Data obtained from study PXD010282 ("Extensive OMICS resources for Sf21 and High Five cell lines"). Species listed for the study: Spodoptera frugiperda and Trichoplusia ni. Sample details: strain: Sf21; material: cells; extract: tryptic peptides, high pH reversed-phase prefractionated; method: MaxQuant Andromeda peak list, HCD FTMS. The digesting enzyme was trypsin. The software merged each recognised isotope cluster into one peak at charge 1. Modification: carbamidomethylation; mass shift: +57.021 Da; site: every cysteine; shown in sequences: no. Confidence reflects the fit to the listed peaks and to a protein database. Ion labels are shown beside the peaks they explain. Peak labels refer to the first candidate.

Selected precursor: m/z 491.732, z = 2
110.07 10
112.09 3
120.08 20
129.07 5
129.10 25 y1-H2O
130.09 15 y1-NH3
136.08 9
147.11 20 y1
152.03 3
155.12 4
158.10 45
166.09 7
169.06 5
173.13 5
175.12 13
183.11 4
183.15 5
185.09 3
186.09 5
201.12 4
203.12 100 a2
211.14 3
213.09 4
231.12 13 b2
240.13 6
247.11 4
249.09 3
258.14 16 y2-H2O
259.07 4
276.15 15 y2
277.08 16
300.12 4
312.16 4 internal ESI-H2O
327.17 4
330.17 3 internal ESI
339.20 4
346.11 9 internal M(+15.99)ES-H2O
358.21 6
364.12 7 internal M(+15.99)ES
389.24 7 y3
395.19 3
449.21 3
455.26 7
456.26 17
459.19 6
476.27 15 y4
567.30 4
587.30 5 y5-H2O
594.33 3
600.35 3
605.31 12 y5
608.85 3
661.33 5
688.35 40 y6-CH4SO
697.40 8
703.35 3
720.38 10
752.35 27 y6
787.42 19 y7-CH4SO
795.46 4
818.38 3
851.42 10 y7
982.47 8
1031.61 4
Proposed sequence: MVM(+15.99)ESIEK
Probability correct: 99%
PTMs: oxidation on M3 | Matched intensity: 55% | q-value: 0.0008